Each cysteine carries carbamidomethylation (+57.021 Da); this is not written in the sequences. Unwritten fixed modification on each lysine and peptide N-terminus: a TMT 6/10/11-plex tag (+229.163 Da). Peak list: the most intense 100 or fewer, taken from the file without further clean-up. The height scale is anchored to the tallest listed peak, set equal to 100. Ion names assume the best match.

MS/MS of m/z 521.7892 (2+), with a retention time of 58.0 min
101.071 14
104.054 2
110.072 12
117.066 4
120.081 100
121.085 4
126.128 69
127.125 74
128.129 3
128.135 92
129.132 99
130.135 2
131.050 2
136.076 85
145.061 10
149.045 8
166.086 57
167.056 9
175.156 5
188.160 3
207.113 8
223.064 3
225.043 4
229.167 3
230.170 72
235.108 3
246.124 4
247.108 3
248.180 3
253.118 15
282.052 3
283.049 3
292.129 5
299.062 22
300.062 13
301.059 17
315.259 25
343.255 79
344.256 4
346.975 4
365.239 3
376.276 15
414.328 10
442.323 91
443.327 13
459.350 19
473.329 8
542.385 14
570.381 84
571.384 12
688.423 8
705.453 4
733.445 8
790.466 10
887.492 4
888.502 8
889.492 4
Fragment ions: Imm-Q at 101.071; internal GS-CO at 117.066; Imm-F at 120.081; Imm-F iso1 at 121.085; tag reporter at 126.128; tag reporter at 127.125; tag reporter at 128.129; tag reporter at 128.135; tag reporter at 129.132; tag reporter at 130.135; Imm-Y at 136.076; internal GS at 145.061; y1 at 166.086; tag ion at 230.170; y2-H2O at 235.108; y2 at 253.118; y3-H2O at 292.129; a1 at 315.259; b1 at 343.255; b1 iso1 at 344.256; a2 at 414.328; b2 at 442.323; b2 iso1 at 443.327; a3 at 542.385; b3 at 570.381; b3 iso1 at 571.384; a4 at 705.453; b4 at 733.445; b5 at 790.466
Match: LVQYGSF, near certain
Modifications: only the fixed ones
Molecular formula: C47[13C]4H76N9[15N]O13
Precursor mass error: -5.7 ppm
Explained intensity: 84%
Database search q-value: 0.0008
Protein match: Novel protein (si:ch211-240l19.8, Q5RI57)
Species: Danio rerio
Order taken from the database: none

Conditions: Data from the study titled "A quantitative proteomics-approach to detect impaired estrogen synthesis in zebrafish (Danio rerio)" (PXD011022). Sample origin: Danio rerio. The digesting enzyme was trypsin. The peptides were measured on Q Exactive.